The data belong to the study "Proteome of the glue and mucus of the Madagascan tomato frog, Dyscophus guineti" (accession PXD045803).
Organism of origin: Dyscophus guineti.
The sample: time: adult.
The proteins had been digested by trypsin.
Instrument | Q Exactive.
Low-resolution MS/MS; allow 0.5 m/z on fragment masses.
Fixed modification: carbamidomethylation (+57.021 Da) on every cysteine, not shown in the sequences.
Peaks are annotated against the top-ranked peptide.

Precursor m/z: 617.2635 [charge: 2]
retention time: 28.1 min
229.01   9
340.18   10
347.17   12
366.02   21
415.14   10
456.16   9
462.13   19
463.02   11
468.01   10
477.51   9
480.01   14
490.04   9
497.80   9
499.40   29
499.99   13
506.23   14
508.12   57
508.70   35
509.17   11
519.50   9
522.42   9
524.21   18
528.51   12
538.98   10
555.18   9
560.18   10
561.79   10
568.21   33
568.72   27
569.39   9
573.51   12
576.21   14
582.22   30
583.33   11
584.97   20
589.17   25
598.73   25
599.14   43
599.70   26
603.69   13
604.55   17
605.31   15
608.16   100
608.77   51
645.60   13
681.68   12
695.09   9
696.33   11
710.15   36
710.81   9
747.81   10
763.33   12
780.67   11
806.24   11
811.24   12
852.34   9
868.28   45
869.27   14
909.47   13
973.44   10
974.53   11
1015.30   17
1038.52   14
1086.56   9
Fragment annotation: 462.13 y4+ | 710.15 y6+ +TF | 811.24 y7+ +T | 868.28 y8+ +G | 1015.30 y9+ +M[Oxidation] | 508.12 y9++ | 582.22 y10++ +F | 366.02 b3+ +AFM[Oxidation] | 524.21 b5+ +GT | 608.16 p-H2O++
Top hit: AFM[Oxidation]GTTFDN[Deamidated]GR (probable, 95%)
Mods: oxidation on M3 and deamidation on N9; Chemical formula: C52H76N14O19S; Monoisotopic mass: 1232.5132 Da; Mass error: -0.6 ppm; Share of listed intensity explained: 31%; Bonds covered: 6 of 10; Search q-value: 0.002; From protein: Galectin (A0AAU7BBE0); Location: 19-29; Measured neutral mass: 1232.512 Da